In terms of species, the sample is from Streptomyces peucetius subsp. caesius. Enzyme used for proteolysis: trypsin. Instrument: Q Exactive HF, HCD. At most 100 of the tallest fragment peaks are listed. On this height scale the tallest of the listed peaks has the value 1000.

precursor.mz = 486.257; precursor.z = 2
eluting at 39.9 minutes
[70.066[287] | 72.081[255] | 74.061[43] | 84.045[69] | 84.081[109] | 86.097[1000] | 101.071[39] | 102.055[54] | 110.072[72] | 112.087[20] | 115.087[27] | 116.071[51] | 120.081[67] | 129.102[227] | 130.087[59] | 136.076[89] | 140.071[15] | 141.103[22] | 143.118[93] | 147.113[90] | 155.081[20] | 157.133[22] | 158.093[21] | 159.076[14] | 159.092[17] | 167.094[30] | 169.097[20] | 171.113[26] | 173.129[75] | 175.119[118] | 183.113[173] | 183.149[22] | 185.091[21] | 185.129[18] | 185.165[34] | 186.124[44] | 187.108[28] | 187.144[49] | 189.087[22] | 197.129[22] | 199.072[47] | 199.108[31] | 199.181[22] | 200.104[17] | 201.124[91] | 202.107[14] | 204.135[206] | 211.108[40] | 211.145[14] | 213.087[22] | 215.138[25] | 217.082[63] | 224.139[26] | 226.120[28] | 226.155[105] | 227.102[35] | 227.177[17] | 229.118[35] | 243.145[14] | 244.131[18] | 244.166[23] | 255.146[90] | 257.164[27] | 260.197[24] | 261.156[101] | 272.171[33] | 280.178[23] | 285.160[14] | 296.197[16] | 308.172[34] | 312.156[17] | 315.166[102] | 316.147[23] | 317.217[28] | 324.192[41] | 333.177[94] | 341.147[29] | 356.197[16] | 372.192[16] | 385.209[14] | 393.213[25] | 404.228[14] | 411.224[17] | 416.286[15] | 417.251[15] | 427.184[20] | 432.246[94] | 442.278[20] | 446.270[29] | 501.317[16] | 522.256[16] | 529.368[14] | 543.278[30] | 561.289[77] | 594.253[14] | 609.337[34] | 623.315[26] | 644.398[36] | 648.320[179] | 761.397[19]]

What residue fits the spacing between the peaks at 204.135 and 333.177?
Here the gap is 129.042, a match for glutamate (E) with its residue mass of 129.043.

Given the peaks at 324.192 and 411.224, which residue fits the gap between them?
Spacing 87.032 -> serine (S), residue mass 87.032.

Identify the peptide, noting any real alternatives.
- [Gln->pyro-Glu]-QVLSEVEGK	secure

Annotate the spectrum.
86.097 -> L/I immonium | 72.081 -> V immonium | 129.102 -> y1-H2O | 204.135 -> y2 | 648.320 -> y6 | 183.113 -> a2 | 84.081 -> K-NH3 immonium | 315.166 -> y3-H2O | 333.177 -> y3 | 432.246 -> y4 | 201.124 -> int(LS) | 147.113 -> y1 | 561.289 -> y5 | 173.129 -> int(LS-CO) | 84.045 -> a1 | 217.082 -> int(SE) | 130.087 -> y1-NH3 | 102.055 -> E immonium | 199.072 -> int(SE-H2O) | 186.124 -> y2-H2O | 324.192 -> b3 | 211.108 -> b2 | 101.071 -> Q immonium | 229.118 -> int(EV) | 543.278 -> y5-H2O | 187.108 -> y2-NH3 | 393.213 -> b4-H2O | 316.147 -> y3-NH3 | 189.087 -> int(SE-CO) | 411.224 -> b4 | 296.197 -> a3 | 522.256 -> b5-H2O

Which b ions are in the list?
b2, b3 and b4.

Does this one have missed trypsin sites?
None.

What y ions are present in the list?
y1, y2, y3, y4, y5 and y6.

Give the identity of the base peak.
The peak at m/z 86.097 comes from L/I immonium, that is, the immonium ion of leucine or isoleucine.